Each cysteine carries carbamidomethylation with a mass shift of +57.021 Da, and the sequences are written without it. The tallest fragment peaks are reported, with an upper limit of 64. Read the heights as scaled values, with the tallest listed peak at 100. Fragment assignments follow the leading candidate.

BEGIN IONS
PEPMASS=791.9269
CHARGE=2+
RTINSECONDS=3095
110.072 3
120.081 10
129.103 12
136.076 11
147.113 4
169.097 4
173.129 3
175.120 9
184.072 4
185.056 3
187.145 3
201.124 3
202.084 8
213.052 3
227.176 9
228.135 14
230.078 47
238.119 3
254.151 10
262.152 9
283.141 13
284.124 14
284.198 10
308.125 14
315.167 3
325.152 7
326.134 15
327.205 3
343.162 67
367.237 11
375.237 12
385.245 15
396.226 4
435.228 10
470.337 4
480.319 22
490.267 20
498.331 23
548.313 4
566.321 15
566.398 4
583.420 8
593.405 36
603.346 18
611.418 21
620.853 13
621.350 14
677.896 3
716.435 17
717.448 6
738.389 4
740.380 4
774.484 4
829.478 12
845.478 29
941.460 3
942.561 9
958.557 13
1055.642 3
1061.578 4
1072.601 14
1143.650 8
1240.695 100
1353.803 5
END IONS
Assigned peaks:
| m/z | ion |
|---|---|
| 169.097 | int(PA) |
| 173.129 | int(IS-CO) |
| 175.120 | y1 |
| 201.124 | int(IS) |
| 202.084 | a2 |
| 213.052 | b2-NH3 |
| 227.176 | int(IL) |
| 228.135 | int(NL) |
| 230.078 | b2 |
| 262.152 | y2 |
| 283.141 | int(PAN) |
| 315.167 | a3 |
| 325.152 | b3-H2O |
| 326.134 | b3-NH3 |
| 343.162 | b3 |
| 375.237 | y3 |
| 396.226 | int(LPAN) |
| 490.267 | y4 |
| 603.346 | y5 |
| 620.853 | y11 2+ |
| 621.350 | y11 2+ 13C |
| 716.435 | y6 |
| 738.389 | b7 |
| 845.478 | y7 |
| 958.557 | y8 |
| 1072.601 | y9 |
| 1143.650 | y10 |
| 1240.695 | y11 |
Best candidate: NDLPANLEILDISR (0.99)
Molecular formula: C68H115N19O24
Theoretical neutral mass: 1581.8362 Da
Intensity explained: 59%
Protein: Toll-like receptor 5 (TLR5, O60602)
Location: 544-557
Stretches of unproven order: N1-D2

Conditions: Organism: Homo sapiens. Fragmented by HCD.